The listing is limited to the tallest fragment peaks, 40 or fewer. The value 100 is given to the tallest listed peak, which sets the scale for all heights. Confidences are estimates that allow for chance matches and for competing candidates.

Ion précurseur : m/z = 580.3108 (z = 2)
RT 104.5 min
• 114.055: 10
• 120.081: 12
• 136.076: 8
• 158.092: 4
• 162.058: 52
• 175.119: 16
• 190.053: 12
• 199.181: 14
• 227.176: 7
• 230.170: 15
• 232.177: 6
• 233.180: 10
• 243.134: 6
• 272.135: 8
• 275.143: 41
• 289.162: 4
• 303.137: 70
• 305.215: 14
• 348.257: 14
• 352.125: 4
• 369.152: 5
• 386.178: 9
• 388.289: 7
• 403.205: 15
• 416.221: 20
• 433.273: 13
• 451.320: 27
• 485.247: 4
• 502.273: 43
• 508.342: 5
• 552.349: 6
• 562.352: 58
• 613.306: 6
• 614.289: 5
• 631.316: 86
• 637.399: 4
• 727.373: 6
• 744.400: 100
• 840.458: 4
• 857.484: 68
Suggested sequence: (+42.01)-M(+15.99)ILLEVNNR
Conf.: confident, 99%
Elemental formula: C49H86N14O16S
Error: +0.3 ppm
Share of listed intensity explained: 73%
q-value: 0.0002
Precursor neutral mass: 1158.607 Da
Order not fixed by the main ion series: none
Matched peaks: {"744.40": "y6", "631.32": "y5", "303.14": "b2", "857.48": "y7", "162.06": "a1", "502.27": "y4", "275.14": "a2", "416.22": "b3", "175.12": "y1", "403.21": "y3", "199.18": "internal-IL-CO", "190.05": "b1", "386.18": "y3-NH3", "272.14": "y2-NH3", "227.18": "internal-IL", "613.31": "y5-H2O", "727.37": "y6-NH3", "243.13": "internal-LE", "614.29": "y5-NH3", "289.16": "y2", "840.46": "y7-NH3", "485.25": "y4-NH3", "158.09": "y1-NH3"}

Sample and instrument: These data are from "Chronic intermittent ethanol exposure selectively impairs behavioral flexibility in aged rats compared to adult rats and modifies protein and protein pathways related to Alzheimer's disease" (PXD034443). The sample derives from Rattus norvegicus. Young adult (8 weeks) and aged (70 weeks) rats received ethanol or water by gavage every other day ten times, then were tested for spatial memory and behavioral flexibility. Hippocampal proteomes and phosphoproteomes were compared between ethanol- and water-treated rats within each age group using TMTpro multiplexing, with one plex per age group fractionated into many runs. Sample details: material: hippocampus; time: aged (70 weeks old at start); tmt mix: ethanol gavage and water gavage rats; fraction: 4. Protease for the digest: trypsin. MS instrument: Q Exactive HF.